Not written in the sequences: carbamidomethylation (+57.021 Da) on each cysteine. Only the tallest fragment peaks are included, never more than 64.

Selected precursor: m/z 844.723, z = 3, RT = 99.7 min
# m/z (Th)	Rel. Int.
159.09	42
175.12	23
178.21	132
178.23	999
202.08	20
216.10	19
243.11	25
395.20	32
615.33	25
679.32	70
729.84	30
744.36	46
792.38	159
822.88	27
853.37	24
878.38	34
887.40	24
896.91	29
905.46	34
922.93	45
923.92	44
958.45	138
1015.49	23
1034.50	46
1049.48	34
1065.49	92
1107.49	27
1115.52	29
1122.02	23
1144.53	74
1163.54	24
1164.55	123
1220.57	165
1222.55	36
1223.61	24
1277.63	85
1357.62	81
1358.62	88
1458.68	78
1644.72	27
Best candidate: SSQNSLAAEWTHGEELPNWYGR
Conf.: 99%
Competing matches: none close
Formula: C111H158N32O37; Bonds covered: 14 of 21; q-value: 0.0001; Order not shown by the fragments: S1-Q3, N4-L6, P17-W19, Y20-G21
Identified fragments: 159.09 immonium W, 175.12 y(1), 395.20 y(3), 679.32 y(11)(2+), 729.84 y(12)(2+), 792.38 y(6), 822.88 y(13)(2+), 887.40 y(14)(2+), 905.46 y(7), 922.93 y(15)(2+), 958.45 y(16)(2+), 1034.50 y(8), 1049.48 y(18)-H2O(2+), 1115.52 y(19)(2+), 1163.54 y(9), 1220.57 y(10), 1357.62 y(11), 1358.62 y(11) 13C, 1458.68 y(12)

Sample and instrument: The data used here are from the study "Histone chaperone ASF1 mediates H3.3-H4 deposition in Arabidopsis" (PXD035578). Species sampled: Arabidopsis thaliana. The sample: strain: Col-0; method: IP-MS, 140 min gradient, Orbitrap. The protease used was trypsin. Fragmentation was carried out by HCD.